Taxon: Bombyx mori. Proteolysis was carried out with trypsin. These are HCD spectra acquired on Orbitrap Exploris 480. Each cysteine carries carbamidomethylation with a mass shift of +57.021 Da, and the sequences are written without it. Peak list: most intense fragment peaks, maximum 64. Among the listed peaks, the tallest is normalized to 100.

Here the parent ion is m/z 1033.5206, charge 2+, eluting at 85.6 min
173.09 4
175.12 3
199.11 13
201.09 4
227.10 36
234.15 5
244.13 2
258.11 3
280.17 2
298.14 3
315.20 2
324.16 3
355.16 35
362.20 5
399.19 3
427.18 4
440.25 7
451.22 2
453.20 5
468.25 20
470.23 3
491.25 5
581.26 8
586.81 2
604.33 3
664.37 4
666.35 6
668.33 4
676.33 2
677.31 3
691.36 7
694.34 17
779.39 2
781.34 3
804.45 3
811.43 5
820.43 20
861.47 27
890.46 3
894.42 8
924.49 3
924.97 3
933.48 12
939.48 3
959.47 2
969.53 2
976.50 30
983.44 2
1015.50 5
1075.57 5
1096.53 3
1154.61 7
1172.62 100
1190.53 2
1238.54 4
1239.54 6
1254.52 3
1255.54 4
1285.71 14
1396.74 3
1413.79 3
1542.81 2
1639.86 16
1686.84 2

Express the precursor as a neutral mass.
In daltons, 2065.027, from (m/z − 1.00728) × 2.

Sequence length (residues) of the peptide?
Its length is 19 residues.

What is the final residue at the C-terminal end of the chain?
Lysine [K].

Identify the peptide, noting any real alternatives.
AEPEPEQLPVN(+0.98)GLSLEQSK 99%

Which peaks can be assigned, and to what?
173.09  a(2)
199.11  internal-EP-CO
201.09  b(2)
227.10  internal-EP
234.15  y(2)
258.11  internal-EQ
298.14  b(3)
324.16  internal-PEP
355.16  internal-PEQ
362.20  y(3)
399.19  a(4)
427.18  b(4)
453.20  internal-EPEP
468.25  internal-PEQL
491.25  y(4)
581.26  internal-PEPEQ
586.81  y(11)++
604.33  y(5)
691.36  y(6)
694.34  internal-PEPEQL
781.34  b(7)
804.45  y(7)
811.43  y(15)-H2O++
820.43  y(15)++
861.47  y(8)
894.42  b(8)
924.97  y(17)-NH3++
933.48  y(17)++
959.47  y(9)-NH3
976.50  y(9)
1075.57  y(10)
1154.61  y(11)-H2O
1172.62  y(11)
1285.71  y(12)
1396.74  y(13)-NH3
1542.81  y(14)
1639.86  y(15)
1686.84  b(16)-H2O

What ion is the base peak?
At m/z 1172.62: y(11), corresponding to the last 11 residues (PVNGLSLEQSK), charge 1+.

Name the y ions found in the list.
y2, y3, y4, y5, y6, y7, y8, y9, y10, y11, y12, y14, y15 and y17.

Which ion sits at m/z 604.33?
Peak m/z 604.33 -> y(5): the last 5 residues (LEQSK), charge 1+.

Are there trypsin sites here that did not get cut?
It has none.